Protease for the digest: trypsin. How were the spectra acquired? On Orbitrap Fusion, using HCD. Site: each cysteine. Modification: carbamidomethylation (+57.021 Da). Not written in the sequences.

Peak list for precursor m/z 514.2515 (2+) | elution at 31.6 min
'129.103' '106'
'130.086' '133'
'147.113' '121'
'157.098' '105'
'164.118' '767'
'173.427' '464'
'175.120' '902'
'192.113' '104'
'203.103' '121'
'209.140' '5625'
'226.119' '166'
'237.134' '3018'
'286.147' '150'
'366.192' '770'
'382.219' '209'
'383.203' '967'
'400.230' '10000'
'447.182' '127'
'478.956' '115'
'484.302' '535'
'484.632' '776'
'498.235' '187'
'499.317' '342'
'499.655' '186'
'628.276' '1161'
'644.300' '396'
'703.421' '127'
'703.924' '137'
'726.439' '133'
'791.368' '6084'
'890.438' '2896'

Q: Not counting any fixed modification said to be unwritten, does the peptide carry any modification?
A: No, none.

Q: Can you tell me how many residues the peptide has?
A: A total of 8 residues.

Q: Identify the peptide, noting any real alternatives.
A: HVFEDPQR
Reliability: 99%

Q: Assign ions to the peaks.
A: y3 = 400.230, y6 = 791.368, a2 = 209.140, b2 = 237.134, y7 = 890.438, b5 = 628.276, y3-NH3 = 383.203, y1 = 175.120, b3-H2O = 366.192, y5 = 644.300, y3-H2O = 382.219, y4-NH3 = 498.235, internal PQ = 226.119, y2-NH3 = 286.147

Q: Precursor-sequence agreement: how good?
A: The theoretical m/z is 514.2514, which gives an error of +0.1 ppm.

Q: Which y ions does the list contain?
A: y1, y3, y5, y6 and y7.